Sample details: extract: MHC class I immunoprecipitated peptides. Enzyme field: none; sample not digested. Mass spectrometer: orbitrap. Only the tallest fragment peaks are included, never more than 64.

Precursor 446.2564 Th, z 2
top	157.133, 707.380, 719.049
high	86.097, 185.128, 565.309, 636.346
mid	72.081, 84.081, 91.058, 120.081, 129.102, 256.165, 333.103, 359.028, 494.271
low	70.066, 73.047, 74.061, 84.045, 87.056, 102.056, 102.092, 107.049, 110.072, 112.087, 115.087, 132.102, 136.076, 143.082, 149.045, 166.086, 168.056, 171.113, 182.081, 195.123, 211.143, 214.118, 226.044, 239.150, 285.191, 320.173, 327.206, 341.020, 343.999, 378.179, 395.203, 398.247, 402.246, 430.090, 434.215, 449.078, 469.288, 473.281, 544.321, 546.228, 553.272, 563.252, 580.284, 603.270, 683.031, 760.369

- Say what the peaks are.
  imm. V (72.08), imm. L/I (86.10), imm. R-NH3 (112.09), int AA-CO (115.09), imm. Y (136.08), int AA (143.08), a2 (157.13), int AV (171.11), y1 (182.08), b2 (185.13), int AAA (214.12), b3 (256.17), b4 (327.21), y3-NH3 (378.18), y3 (395.20), int AAVR (398.25), y4 (494.27), y5 (565.31), y6 (636.35), y7 (707.38)

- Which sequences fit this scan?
  ALAAAVRGY (99%)

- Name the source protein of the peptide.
  Cystathionine beta-synthase (CBS, P35520), residues 155 to 163.